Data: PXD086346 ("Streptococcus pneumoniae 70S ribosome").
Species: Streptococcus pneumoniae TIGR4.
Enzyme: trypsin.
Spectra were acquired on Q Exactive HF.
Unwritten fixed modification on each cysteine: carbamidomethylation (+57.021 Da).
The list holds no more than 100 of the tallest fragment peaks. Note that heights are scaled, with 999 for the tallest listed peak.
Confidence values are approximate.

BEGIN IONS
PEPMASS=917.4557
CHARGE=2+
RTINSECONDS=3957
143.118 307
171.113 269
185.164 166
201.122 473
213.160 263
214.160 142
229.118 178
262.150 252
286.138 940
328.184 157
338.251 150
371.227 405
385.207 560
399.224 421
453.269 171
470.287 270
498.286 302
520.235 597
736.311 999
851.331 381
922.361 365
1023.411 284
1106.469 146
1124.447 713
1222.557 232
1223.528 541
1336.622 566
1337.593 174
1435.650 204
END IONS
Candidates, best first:
- GLDIVIVTTAN(+0.98)TDEESR, probability 99%
Molecular formula: C76H128N20O32 | Precursor mass error: -1.9 ppm | Explained intensity: 82% | Cleavages seen: 12 of 16 | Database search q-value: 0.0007 | Protein: Large ribosomal subunit protein uL5 (rplE, Q97SV1) | Organism: Streptococcus pneumoniae | Order not fixed by the main ion series: G1-L2, T12-D13, S16-R17
Marked peaks:
ion	m/z
y6	736.311
b3	286.138
y10	1124.447
y4	520.235
y12	1336.622
y11	1223.528
internal VT	201.122
b4	399.224
a4	371.227
y7	851.331
y8	922.361
a2	143.118
b5	498.286
y9	1023.411
b2	171.113
internal IV	213.160
y2	262.150
internal LD	229.118
internal IV-CO	185.164
internal DIV	328.184
y10-H2O	1106.469